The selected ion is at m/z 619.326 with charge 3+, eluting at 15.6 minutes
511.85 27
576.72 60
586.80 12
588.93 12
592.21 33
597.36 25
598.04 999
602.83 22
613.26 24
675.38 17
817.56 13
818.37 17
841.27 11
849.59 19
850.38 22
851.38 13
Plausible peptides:
1. (+229.16)-FK(+229.16)QC(+57.02)PTENM(+15.99)AR - high
Modified residues: a TMT 6/10/11-plex tag on the N-terminus, a TMT 6/10/11-plex tag on K2, carbamidomethylation on C4 and oxidation on M9 | Formula: C73[13C]8H132N20[15N]2O23S2 | Calculated monoisotopic mass: 1854.9486 Da | Cleavages seen: 1 of 10 | Source protein: U4/U6 small nuclear ribonucleoprotein Prp3 (PRPF3, O43395) | Protein positions: 648-658 | Species: Homo sapiens | Measured neutral mass: 1854.956 Da | Residues the ladder does not order: F1-C4, P5-R11
Peak labels:
511.85 27 b4++
576.72 60 unassigned
586.80 12 unassigned
588.93 12 unassigned
592.21 33 unassigned
597.36 25 unassigned
598.04 999 unassigned
602.83 22 unassigned
613.26 24 unassigned
675.38 17 unassigned
817.56 13 unassigned
818.37 17 unassigned
841.27 11 unassigned
849.59 19 unassigned
850.38 22 unassigned
851.38 13 unassigned

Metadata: This sample is of Homo sapiens origin. Conditions of this sample: material: cultured cells (cell lysate); medium: RPMI with 10% FBS. Cleavage enzyme: trypsin. The spectra come from Orbitrap Fusion Lumos, and fragmentation was by CID. MS2 resolution: low (0.5 m/z tolerance).